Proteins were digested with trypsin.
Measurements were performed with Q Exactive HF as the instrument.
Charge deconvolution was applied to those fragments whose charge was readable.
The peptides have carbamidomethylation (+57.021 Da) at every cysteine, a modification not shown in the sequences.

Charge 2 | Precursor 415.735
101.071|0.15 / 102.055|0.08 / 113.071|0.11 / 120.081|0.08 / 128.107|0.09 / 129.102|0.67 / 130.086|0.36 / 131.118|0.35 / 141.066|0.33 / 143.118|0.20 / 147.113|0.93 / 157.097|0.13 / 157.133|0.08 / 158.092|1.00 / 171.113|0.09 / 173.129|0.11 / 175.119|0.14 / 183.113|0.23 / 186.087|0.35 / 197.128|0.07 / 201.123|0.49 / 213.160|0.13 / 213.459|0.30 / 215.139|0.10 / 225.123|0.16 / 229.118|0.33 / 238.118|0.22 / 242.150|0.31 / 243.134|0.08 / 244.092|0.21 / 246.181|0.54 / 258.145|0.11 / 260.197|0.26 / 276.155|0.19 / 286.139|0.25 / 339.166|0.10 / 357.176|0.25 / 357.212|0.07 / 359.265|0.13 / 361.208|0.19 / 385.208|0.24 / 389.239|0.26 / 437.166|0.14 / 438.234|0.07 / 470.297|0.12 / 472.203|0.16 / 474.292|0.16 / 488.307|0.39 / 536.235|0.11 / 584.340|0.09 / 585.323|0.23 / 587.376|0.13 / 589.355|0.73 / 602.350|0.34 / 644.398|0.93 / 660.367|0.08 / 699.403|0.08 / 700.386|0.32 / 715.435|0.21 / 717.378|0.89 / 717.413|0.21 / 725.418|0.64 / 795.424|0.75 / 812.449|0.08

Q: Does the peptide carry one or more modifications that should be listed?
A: No, none.

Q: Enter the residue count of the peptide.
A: Length: 7 residues.

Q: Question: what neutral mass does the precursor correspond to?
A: 829.455 Da, the result of (m/z minus 1.00728) times 2.

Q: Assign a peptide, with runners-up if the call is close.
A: DLQDVLK
Chance of being right: 95%

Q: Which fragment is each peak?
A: 147.113 is y1; 260.197 is y2; 359.265 is y3; 474.292 is y4; 602.350 is y5; 715.435 is y6; 229.118 is b2; 357.176 is b3; 472.203 is b4; 129.102 is y1-H2O; 130.086 is y1-NH3; 584.340 is y5-H2O; 585.323 is y5-NH3; 339.166 is b3-H2O; 201.123 is a2; 101.071 is Q immonium

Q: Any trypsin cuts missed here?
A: Missed cleavages: none.